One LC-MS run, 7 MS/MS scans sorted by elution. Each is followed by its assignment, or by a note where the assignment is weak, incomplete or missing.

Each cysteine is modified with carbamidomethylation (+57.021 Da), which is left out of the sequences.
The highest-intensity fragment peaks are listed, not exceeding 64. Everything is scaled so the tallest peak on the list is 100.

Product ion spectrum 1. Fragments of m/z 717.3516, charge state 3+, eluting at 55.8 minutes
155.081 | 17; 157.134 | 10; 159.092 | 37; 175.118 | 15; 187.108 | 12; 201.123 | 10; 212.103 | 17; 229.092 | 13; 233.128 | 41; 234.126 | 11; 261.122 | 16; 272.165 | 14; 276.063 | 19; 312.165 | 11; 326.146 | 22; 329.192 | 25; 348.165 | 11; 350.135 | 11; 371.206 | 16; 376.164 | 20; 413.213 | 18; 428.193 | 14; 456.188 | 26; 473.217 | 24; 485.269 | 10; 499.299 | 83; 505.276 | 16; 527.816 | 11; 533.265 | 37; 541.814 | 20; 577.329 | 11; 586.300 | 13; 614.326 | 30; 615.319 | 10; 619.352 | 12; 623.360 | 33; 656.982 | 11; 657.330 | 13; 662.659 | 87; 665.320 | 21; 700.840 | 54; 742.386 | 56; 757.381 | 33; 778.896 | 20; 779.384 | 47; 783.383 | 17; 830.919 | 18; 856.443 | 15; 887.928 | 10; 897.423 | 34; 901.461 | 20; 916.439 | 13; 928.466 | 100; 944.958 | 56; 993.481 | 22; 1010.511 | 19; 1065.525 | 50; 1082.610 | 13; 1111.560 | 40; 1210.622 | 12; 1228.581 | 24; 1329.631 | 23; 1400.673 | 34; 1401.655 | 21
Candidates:
* YPGGNFIATYHWQDGIGPR with an M+1 precursor: 99%
Mods: none; Theoretical neutral mass: 2148.0177 Da; Protein: non-reducing end alpha-L-arabinofuranosidase (BJF96_g8232, A0A2J8BUM0); Precursor neutral mass: 2149.033 Da (M+1 peak)
Assigned peaks:
m/z 175.12: y(1)
m/z 329.19: y(3)
m/z 499.30: y(5)
m/z 614.33: y(6)
m/z 742.39: y(7)
m/z 928.47: y(8)
m/z 1065.53: y(9)
m/z 533.27: y(9)^2
m/z 1228.58: y(10)
m/z 1329.63: y(11)
m/z 665.32: y(11)^2
m/z 1400.67: y(12)
m/z 700.84: y(12)^2
m/z 757.38: y(13)^2
m/z 830.92: y(14)^2
m/z 887.93: y(15)^2
m/z 916.44: y(16)^2
m/z 944.96: y(17)^2
m/z 993.48: y(18)^2
m/z 662.66: y(18)^3
m/z 261.12: b(2)
m/z 312.17: y(3)-NH3
m/z 233.13: a(2)
m/z 155.08: int PG
m/z 212.10: int PGG
m/z 229.09: int GGN
m/z 326.15: int PGGN
m/z 376.16: int GGNF
m/z 473.22: int ATYH
m/z 586.30: int PGGNFI
m/z 159.09: imm W

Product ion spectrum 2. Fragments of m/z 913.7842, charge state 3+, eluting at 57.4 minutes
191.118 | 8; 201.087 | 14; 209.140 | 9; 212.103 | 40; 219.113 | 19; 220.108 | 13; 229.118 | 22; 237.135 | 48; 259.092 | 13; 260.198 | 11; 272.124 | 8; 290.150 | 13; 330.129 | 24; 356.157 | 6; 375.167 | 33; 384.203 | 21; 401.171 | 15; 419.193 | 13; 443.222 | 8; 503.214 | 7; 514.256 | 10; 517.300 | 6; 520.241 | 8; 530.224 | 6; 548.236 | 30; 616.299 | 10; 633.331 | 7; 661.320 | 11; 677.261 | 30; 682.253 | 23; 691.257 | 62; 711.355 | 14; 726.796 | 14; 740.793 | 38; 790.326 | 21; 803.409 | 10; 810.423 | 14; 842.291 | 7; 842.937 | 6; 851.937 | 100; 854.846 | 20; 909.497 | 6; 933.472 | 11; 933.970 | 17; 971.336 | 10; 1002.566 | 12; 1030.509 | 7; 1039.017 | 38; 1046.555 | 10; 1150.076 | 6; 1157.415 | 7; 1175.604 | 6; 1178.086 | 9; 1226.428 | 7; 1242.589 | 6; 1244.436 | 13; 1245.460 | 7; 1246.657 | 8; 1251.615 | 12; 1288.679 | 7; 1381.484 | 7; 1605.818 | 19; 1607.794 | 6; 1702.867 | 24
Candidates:
* FAAEEIPNYPPGYLEHVVSTSSTTK with an M+2 precursor: 99%
Mods: none; Theoretical neutral mass: 2736.3283 Da; Protein: Clavaminate synthase-like protein (BJF96_g4303, A0A2J8FKN2); Precursor neutral mass: 2738.331 Da (M+2 peak)
Assigned peaks:
m/z 711.36: y(7)
m/z 810.42: y(8)
m/z 909.50: y(9)
m/z 1046.56: y(10)
m/z 1175.60: y(11)
m/z 1288.68: y(12)
m/z 1605.82: y(15)
m/z 803.41: y(15)^2
m/z 1702.87: y(16)
m/z 851.94: y(16)^2
m/z 933.47: y(17)^2
m/z 1039.02: y(19)^2
m/z 219.11: b(2)
m/z 290.15: b(3)
m/z 419.19: b(4)
m/z 548.24: b(5)
m/z 661.32: b(6)
m/z 842.94: y(16)-H2O^2
m/z 1030.51: y(19)-NH3^2
m/z 1251.62: y(23)-NH3^2
m/z 530.22: b(5)-H2O
m/z 191.12: a(2)
m/z 520.24: a(5)
m/z 272.12: int AAE
m/z 330.13: int AEE
m/z 375.17: int PNY
m/z 401.17: int AAEE
m/z 933.97: y(17)^2 M+1

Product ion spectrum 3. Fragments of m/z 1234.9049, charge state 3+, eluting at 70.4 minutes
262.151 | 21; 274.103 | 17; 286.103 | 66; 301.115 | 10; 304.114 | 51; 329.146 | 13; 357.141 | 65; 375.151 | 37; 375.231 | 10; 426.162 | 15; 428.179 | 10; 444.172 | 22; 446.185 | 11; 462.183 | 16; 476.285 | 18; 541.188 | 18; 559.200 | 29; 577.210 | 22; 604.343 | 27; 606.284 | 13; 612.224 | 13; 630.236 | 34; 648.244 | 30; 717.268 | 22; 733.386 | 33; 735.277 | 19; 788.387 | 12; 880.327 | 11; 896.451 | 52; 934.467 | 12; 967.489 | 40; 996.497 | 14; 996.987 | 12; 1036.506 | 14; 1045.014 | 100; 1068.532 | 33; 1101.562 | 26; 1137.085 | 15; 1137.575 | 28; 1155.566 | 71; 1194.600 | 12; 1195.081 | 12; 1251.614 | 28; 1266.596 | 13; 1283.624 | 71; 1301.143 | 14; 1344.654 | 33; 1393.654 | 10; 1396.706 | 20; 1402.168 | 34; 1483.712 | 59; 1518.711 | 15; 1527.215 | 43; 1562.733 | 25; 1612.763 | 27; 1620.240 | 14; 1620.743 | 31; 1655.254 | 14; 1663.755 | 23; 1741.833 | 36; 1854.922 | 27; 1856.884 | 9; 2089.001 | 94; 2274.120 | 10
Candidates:
* SDTASDASYDSVNDALPHLEESIQSTAYEQTLSR with an M+2 precursor: 99%
Mods: none; Theoretical neutral mass: 3699.6660 Da; Precursor neutral mass: 3701.693 Da (M+2 peak)
Assigned peaks:
m/z 262.15: y(2)
m/z 375.23: y(3)
m/z 476.29: y(4)
m/z 604.34: y(5)
m/z 733.39: y(6)
m/z 896.45: y(7)
m/z 967.49: y(8)
m/z 1068.53: y(9)
m/z 1155.57: y(10)
m/z 1283.62: y(11)
m/z 1396.71: y(12)
m/z 1483.71: y(13)
m/z 1612.76: y(14)
m/z 1741.83: y(15)
m/z 1854.92: y(16)
m/z 996.50: y(17)^2
m/z 2089.00: y(18)
m/z 1045.01: y(18)^2
m/z 1101.56: y(19)^2
m/z 1137.09: y(20)^2
m/z 1194.60: y(21)^2
m/z 1251.61: y(22)^2
m/z 1301.14: y(23)^2
m/z 1344.65: y(24)^2
m/z 1402.17: y(25)^2
m/z 1527.22: y(27)^2
m/z 1562.73: y(28)^2
m/z 1620.24: y(29)^2
m/z 304.11: b(3)
m/z 375.15: b(4)
m/z 462.18: b(5)
m/z 577.21: b(6)
m/z 648.24: b(7)
m/z 735.28: b(8)
m/z 1663.76: b(31)^2
m/z 1137.58: y(10)-H2O
m/z 1266.60: y(11)-NH3
m/z 1036.51: y(18)-NH3^2
m/z 1393.65: y(25)-NH3^2
m/z 1518.71: y(27)-NH3^2
m/z 1655.25: y(30)-NH3^2
m/z 286.10: b(3)-H2O
m/z 357.14: b(4)-H2O
m/z 444.17: b(5)-H2O
m/z 559.20: b(6)-H2O
m/z 630.24: b(7)-H2O
m/z 717.27: b(8)-H2O
m/z 880.33: b(9)-H2O
m/z 274.10: int ASD
m/z 301.12: int NDA
m/z 329.15: int VND
m/z 606.28: int PHLEE
m/z 1620.74: y(29)^2 M+1

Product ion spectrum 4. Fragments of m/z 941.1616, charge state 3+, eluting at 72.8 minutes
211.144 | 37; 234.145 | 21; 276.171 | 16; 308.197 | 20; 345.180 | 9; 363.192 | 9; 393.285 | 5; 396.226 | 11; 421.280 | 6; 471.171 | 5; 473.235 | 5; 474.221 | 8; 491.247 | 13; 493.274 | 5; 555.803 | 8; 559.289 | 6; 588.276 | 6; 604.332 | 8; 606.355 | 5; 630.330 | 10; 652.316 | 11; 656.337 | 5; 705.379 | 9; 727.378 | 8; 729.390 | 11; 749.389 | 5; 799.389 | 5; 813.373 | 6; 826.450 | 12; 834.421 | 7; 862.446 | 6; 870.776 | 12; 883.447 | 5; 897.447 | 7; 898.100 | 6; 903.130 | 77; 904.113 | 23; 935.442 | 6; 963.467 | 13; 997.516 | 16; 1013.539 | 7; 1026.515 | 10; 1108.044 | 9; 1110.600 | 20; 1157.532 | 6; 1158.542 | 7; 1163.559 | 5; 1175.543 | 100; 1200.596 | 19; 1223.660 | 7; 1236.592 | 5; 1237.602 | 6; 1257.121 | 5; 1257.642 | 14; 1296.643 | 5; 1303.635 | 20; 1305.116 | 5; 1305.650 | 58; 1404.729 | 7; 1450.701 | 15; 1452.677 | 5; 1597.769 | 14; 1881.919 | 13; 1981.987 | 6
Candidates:
* LPPLGQYAVGNLFFKPDEETLQESK with an M+1 precursor: 99%
Mods: none; Theoretical neutral mass: 2819.4382 Da; Precursor neutral mass: 2820.463 Da (M+1 peak)
Assigned peaks:
m/z 234.15: y(2)
m/z 363.19: y(3)
m/z 491.25: y(4)
m/z 604.33: y(5)
m/z 705.38: y(6)
m/z 834.42: y(7)
m/z 963.47: y(8)
m/z 1175.54: y(10)
m/z 588.28: y(10)^2
m/z 1303.64: y(11)
m/z 652.32: y(11)^2
m/z 1450.70: y(12)
m/z 1597.77: y(13)
m/z 799.39: y(13)^2
m/z 1881.92: y(16)
m/z 1026.52: y(18)^2
m/z 1108.04: y(19)^2
m/z 1200.60: y(21)^2
m/z 1257.12: y(22)^2
m/z 1305.65: y(23)^2
m/z 870.78: y(23)^3
m/z 903.13: y(24)^3
m/z 211.14: b(2)
m/z 308.20: b(3)
m/z 421.28: b(4)
m/z 606.36: b(6)
m/z 1110.60: b(11)
m/z 1223.66: b(12)
m/z 345.18: y(3)-H2O
m/z 473.24: y(4)-H2O
m/z 474.22: y(4)-NH3
m/z 1157.53: y(10)-H2O
m/z 1163.56: y(20)-NH3^2
m/z 1296.64: y(23)-H2O^2
m/z 393.29: a(4)
m/z 276.17: int FK
m/z 396.23: int PLGQ
m/z 471.17: int PDEE
m/z 493.27: int PPLGQ
m/z 559.29: int PLGQY
m/z 656.34: int PPLGQY
m/z 1158.54: y(10)-H2O M+1

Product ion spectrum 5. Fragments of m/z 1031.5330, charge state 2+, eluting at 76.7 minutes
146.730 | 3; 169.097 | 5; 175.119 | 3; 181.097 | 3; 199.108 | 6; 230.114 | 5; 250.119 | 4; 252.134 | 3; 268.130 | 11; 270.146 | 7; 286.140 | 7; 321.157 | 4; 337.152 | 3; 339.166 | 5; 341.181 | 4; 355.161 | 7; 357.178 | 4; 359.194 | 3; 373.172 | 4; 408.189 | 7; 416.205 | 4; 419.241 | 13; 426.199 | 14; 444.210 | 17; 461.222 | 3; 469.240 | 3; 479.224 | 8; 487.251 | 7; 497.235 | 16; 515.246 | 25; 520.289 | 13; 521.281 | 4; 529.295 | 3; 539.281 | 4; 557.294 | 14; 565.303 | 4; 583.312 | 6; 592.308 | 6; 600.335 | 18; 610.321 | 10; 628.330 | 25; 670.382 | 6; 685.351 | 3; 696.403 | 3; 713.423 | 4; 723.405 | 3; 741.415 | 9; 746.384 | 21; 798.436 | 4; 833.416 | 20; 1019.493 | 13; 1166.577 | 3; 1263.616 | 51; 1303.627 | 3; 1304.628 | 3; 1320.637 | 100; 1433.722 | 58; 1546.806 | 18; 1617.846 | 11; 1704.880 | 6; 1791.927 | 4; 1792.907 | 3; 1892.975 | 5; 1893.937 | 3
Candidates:
* APTSSAILGPFWSPETPFR with an M+1 precursor: 99%
Mods: none; Theoretical neutral mass: 2060.0367 Da; Protein: Catechol 1,2-dioxygenase (BJF96_g2922, A0A2J8C9T7); Precursor neutral mass: 2061.051 Da (M+1 peak)
Assigned peaks:
m/z 175.12: y(1)
m/z 419.24: y(3)
m/z 520.29: y(4)
m/z 746.38: y(6)
m/z 833.42: y(7)
m/z 1019.49: y(8)
m/z 1263.62: y(10)
m/z 1320.64: y(11)
m/z 1433.72: y(12)
m/z 1546.81: y(13)
m/z 1617.85: y(14)
m/z 1704.88: y(15)
m/z 169.10: b(2)
m/z 270.15: b(3)
m/z 357.18: b(4)
m/z 444.21: b(5)
m/z 515.25: b(6)
m/z 628.33: b(7)
m/z 741.42: b(8)
m/z 798.44: b(9)
m/z 252.13: b(3)-H2O
m/z 339.17: b(4)-H2O
m/z 426.20: b(5)-H2O
m/z 497.24: b(6)-H2O
m/z 610.32: b(7)-H2O
m/z 723.41: b(8)-H2O
m/z 487.25: a(6)
m/z 600.34: a(7)
m/z 713.42: a(8)
m/z 181.10: int PT-H2O
m/z 199.11: int PT
m/z 268.13: int PTS-H2O
m/z 286.14: int PTS
m/z 359.19: int SSAI
m/z 373.17: int PTSS
m/z 557.29: int PTSSAI

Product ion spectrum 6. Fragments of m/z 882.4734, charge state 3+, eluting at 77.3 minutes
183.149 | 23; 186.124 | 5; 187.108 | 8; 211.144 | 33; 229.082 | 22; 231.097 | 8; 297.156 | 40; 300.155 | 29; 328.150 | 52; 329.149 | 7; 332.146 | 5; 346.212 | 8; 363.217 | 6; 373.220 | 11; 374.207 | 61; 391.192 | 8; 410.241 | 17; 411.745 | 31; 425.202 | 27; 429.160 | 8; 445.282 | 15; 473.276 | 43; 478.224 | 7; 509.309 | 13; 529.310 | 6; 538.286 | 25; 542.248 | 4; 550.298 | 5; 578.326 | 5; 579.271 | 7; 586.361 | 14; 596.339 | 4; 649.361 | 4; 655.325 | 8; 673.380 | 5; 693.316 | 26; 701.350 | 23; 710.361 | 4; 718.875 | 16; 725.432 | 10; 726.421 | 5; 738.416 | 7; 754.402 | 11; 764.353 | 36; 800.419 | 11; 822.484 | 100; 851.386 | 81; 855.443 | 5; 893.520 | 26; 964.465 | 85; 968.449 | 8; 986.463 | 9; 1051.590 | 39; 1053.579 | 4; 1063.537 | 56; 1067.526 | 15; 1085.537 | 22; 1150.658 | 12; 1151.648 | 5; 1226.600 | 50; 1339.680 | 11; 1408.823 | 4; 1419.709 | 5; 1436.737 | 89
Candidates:
* TETPSEDLLVPAQLVSAAPPVGVPTR with an M+1 precursor: 45%
* TETPSEDLLVPAQ[Deamidated]LVSAAPPVGVPTR: 45%
A deamidated peptide is hard to tell from a heavier isotope of the unmodified one.
Protein: PDZ GRASP-type domain-containing protein (BJF96_g7520, A0A2J8DEB8); Precursor neutral mass: 2644.398 Da (M+1 peak)
Assigned peaks (first sequence):
m/z 373.22: y(3)
m/z 529.31: y(5)
m/z 725.43: y(7)
m/z 363.22: y(7)^2
m/z 822.48: y(8)
m/z 411.75: y(8)^2
m/z 893.52: y(9)
m/z 1051.59: y(11)
m/z 1150.66: y(12)
m/z 231.10: b(2)
m/z 332.15: b(3)
m/z 986.46: b(9)
m/z 1085.54: b(10)
m/z 968.45: b(9)-H2O
m/z 1067.53: b(10)-H2O
m/z 297.16: int PAQ
m/z 328.15: int ETP
m/z 410.24: int PAQL
m/z 429.16: int PSED
m/z 509.31: int PAQLV
m/z 542.25: int PSEDL
m/z 596.34: int PAQLVS
m/z 655.33: int PSEDLL

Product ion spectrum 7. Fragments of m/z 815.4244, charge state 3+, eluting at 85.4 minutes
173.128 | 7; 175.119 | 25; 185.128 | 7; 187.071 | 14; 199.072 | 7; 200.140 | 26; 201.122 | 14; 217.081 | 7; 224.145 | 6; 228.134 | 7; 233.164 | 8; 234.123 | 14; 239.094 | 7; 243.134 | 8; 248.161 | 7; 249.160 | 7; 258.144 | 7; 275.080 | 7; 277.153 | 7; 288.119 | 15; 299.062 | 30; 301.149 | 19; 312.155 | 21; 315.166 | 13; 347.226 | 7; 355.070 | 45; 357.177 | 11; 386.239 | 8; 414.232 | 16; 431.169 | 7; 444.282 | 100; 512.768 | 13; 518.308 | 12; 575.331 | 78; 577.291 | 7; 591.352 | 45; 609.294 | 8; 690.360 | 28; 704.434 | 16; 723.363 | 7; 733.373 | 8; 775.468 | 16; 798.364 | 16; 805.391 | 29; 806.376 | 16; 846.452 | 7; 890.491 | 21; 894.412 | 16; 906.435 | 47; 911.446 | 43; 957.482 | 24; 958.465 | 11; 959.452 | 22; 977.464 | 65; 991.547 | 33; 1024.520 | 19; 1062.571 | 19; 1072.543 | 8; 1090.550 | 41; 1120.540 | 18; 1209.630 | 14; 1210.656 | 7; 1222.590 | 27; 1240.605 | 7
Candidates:
* VSNLINCGVYLFATDAIFPSIK with an M+2 precursor: 70%
* VSNLIN[Deamidated]CGVYLFATDAIFPSIK with an M+1 precursor: 15%
A deamidated peptide is hard to tell from a heavier isotope of the unmodified one.
Protein: Mannose-1-phosphate guanyltransferase (BJF96_g8063, A0A2J8DF84); Precursor neutral mass: 2443.251 Da (M+2 peak)
Assigned peaks (first sequence):
m/z 347.23: y(3)
m/z 444.28: y(4)
m/z 591.35: y(5)
m/z 704.43: y(6)
m/z 775.47: y(7)
m/z 890.49: y(8)
m/z 991.55: y(9)
m/z 1062.57: y(10)
m/z 1209.63: y(11)
m/z 301.15: b(3)
m/z 414.23: b(4)
m/z 957.48: b(9)
m/z 1120.54: b(10)
m/z 386.24: a(4)
m/z 288.12: int ATD
m/z 315.17: int SNL
m/z 431.17: int NCGV
Likely also present: LGPVDNSDIIESILATDDGPFVR (3+, m/z 815.08): y(1) 175.12, y(4) 518.31, y(5) 575.33, b(8) 798.36, b(9) 911.45, y(9) 977.46, b(10) 1024.52, y(10) 1090.55, b(12) 1240.61

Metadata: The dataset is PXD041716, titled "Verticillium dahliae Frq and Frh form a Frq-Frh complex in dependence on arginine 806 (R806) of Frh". In terms of species, the sample is from Verticillium dahliae JR2. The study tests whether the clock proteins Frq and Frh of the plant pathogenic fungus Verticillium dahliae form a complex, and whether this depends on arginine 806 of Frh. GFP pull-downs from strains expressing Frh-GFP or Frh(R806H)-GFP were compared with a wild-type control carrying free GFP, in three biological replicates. Recorded for this sample: strain: JR2; material: mycelium; medium: simulated xylem medium (liquid); time: 2 days. Proteolysis: trypsin. Instrument: Q Exactive HF, HCD.